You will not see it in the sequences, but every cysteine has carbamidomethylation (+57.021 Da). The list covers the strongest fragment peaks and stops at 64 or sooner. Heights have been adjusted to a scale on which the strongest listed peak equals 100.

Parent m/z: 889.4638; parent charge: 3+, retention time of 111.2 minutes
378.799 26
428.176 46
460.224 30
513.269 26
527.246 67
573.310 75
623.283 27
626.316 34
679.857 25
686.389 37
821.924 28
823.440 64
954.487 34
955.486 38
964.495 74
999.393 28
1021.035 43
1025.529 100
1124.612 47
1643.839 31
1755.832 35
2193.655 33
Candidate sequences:
- VPSENVLGEVGSGFK[Acetyl]VAMHILNNGR 90%
PTMs: acetylation on K15 | Elemental formula: C116H188N34O36S | Error: +1.9 ppm | Matched intensity: 78% | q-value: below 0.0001 | From protein: Very long-chain specific acyl-CoA dehydrogenase, mitochondrial (ACADVL, P49748) | Location: 317-341 | Observed mass: 2665.370 Da | Stretches of unproven order: V1-N5, G8-V10, G11-K15, N22-R25
Marked peaks:
460.224	y4
573.310	y5
686.389	y6
823.440	y7
954.487	y8
1025.529	y9
513.269	y9^2
1124.612	y10
821.924	y15^2
964.495	y18^2
1021.035	y19^2
527.246	b5
626.316	b6
955.486	y18-H2O^2
428.176	internal PSEN

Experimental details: The sample analysed here came from Homo sapiens. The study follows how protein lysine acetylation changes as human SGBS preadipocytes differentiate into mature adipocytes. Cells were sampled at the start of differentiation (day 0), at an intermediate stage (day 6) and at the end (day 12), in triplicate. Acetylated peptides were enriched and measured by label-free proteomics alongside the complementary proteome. Recorded for this sample: strain: SGBS; material: differentiating adipocytes (cells); treatment: adipogenic differentiation; extract: acetyl-lysine immunoaffinity enriched peptides. Proteins were digested with trypsin. The instrument used was Q Exactive HF.